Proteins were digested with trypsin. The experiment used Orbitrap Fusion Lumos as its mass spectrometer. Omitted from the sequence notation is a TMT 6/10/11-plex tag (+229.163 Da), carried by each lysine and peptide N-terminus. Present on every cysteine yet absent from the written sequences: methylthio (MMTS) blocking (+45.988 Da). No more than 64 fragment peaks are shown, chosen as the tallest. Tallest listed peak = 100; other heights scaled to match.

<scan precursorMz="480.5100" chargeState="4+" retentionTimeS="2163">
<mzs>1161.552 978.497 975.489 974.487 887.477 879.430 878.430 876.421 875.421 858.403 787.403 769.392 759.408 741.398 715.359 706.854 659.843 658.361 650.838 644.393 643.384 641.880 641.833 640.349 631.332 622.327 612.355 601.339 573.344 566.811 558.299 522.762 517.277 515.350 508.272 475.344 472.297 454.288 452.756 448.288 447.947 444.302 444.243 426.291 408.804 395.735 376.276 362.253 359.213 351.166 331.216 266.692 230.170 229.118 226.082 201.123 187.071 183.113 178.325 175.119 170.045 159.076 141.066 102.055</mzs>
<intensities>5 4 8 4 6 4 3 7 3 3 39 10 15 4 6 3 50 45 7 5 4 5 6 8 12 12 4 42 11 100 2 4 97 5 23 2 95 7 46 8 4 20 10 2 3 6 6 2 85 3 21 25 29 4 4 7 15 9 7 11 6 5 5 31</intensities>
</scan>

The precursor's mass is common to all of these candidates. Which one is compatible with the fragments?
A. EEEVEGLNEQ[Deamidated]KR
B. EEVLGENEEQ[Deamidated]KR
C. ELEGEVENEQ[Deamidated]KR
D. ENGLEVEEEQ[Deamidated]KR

C: ELEGEVENEQ[Deamidated]KR.

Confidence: 99%
Assigned peaks: 102.06 -> E immonium | 159.08 -> internal-EG-CO | 175.12 -> y1 | 187.07 -> internal-EG | 201.12 -> internal-EV-CO | 229.12 -> internal-EV | 230.17 -> whole tag | 266.69 -> y2++ | 331.22 -> y3++ | 359.21 -> b1 | 395.74 -> y4++ | 444.24 -> y5-NH3++ | 444.30 -> a2 | 452.76 -> y5++ | 454.29 -> b2-H2O | 472.30 -> b2 | 508.27 -> y6-H2O++ | 515.35 -> y2-NH3 | 517.28 -> y6++ | 558.30 -> y7-NH3++ | 566.81 -> y7++ | 573.34 -> a3 | 601.34 -> b3 | 622.33 -> y8-H2O++ | 631.33 -> y8++ | 640.35 -> b4-H2O | 644.39 -> y3-NH3 | 650.84 -> y9-H2O++ | 658.36 -> b4 | 659.84 -> y9++ | 715.36 -> y10-H2O++ | 759.41 -> a5 | 769.39 -> b5-H2O | 787.40 -> b5 | 887.48 -> y5-NH3